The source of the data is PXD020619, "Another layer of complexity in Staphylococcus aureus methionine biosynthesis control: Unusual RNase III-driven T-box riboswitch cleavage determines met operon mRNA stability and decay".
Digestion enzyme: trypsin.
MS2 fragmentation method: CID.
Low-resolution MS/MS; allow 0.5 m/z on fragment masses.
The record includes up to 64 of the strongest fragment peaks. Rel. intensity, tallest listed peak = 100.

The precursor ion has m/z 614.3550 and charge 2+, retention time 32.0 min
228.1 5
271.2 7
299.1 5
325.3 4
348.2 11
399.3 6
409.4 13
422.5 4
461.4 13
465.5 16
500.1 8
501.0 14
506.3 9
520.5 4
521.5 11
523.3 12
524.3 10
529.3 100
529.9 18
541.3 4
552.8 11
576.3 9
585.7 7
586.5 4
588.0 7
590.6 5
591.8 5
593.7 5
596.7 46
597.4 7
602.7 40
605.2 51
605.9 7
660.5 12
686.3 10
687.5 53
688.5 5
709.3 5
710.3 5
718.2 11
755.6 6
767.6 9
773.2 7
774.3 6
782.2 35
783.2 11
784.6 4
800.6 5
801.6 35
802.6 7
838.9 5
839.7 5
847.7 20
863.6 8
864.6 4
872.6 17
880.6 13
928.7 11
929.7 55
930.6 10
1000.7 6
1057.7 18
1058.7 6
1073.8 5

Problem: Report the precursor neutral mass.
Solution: 1226.695 Da, i.e. (m/z − 1.00728) × 2.

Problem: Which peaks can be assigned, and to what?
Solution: 348.2 [y3 +GK(+8)K(+8)], 461.4 [y4 +I], 590.6 [y5 +E], 687.5 [y6 +P], 801.6 [y7 +N], 872.6 [y8 +A], 929.7 [y9 +G], 465.5 [y9++], 1000.7 [y10 +A], 501.0 [y10++], 1057.7 [y11 +G], 529.3 [y11++], 228.1 [b3 +GLG], 541.3 [b7], 767.6 [b9 +PE], 880.6 [b10 +I], 1073.8 [b12 +GK(+8)], 784.6 [y7-NH3], 409.4 [b6-H2O], 523.3 [b7-H2O], 399.3 [a6], 605.2 [precursor-H2O++], 688.5 [y6 M+1], 802.6 [y7 M+1], 930.6 [y9 M+1], 1058.7 [y11 M+1]

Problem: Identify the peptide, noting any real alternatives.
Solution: GLGAGANPEIGK(+8)K(+8)
Conf.: near certain, 99%

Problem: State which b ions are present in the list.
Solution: b3, b7, b9, b10 and b12.

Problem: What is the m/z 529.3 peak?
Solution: mz=529.3; ion=y11++; description=the last 11 residues (GAGANPEIGKK), charge 2+

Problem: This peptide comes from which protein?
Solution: Cell division protein FtsZ (ftsZ, P0A031), residues 68 to 80; number of other genes with the same peptide: 1.